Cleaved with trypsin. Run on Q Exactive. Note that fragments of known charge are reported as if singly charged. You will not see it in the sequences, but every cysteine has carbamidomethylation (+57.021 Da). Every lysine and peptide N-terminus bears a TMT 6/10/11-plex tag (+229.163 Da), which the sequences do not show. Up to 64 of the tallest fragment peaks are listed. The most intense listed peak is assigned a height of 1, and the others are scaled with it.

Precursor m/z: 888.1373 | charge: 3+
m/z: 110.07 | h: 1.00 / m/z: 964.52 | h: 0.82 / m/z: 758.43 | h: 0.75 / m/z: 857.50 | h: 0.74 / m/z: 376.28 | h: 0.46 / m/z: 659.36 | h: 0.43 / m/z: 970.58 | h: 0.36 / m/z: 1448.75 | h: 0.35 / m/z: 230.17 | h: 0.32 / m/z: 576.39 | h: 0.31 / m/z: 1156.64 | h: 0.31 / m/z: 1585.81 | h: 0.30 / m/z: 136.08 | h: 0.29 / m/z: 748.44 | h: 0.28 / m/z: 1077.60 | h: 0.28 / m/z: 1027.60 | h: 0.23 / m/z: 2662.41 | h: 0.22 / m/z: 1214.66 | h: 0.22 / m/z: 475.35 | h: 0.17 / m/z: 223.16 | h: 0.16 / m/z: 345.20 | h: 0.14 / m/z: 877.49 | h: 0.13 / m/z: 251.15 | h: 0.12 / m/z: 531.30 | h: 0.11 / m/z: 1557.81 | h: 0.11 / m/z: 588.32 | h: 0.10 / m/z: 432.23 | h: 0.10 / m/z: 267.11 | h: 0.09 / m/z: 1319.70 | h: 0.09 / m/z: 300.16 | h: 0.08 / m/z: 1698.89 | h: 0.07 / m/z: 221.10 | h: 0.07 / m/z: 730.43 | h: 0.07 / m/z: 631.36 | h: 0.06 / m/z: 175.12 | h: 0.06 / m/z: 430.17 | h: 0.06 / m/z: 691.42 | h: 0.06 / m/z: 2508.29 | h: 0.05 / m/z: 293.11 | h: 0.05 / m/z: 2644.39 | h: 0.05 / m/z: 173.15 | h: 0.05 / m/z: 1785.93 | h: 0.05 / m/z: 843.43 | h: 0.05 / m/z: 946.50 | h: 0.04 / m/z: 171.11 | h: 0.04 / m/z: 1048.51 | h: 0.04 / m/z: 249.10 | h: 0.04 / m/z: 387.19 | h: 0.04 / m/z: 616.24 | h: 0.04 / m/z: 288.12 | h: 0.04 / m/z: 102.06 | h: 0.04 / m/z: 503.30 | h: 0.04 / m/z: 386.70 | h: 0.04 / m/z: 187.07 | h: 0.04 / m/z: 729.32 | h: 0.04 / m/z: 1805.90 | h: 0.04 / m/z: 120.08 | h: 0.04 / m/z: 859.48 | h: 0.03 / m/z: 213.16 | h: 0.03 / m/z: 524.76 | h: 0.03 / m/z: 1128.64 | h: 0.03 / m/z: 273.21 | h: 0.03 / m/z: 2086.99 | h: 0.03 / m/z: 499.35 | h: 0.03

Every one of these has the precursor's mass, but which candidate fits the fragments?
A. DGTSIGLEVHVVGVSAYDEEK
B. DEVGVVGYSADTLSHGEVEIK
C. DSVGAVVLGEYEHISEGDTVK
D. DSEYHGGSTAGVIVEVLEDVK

C.

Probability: 0.99
What each peak is: 102.06 is imm. E, 110.07 is imm. H, 136.08 is imm. Y, 171.11 is AV internal, 187.07 is GE internal, 213.16 is VL internal, 223.16 is HI-CO internal, 230.17 is whole tag, 249.10 is EH-H2O internal, 251.15 is HI internal, 267.11 is EH internal, 293.11 is EY internal, 300.16 is LGE internal, 345.20 is b1+, 376.28 is y1+, 387.19 is ISEG internal, 430.17 is YEH internal, 432.23 is b2+, 475.35 is y2+, 503.30 is a3+, 531.30 is b3+, 576.39 is y3+, 588.32 is b4+, 631.36 is a5+, 659.36 is b5+, 691.42 is y4+, 730.43 is y5-H2O+, 748.44 is y5+, 758.43 is b6+, 857.50 is b7+, 877.49 is y6+, 946.50 is y7-H2O+, 964.52 is y7+, 970.58 is b8+, 1027.60 is b9+, 1077.60 is y8+, 1156.64 is b10+, 1214.66 is y9+, 1319.70 is b11+, 1448.75 is b12+, 1557.81 is a13+, 1585.81 is b13+, 1698.89 is b14+, 1785.93 is b15+, 1805.90 is y14+, 2662.41 is parent+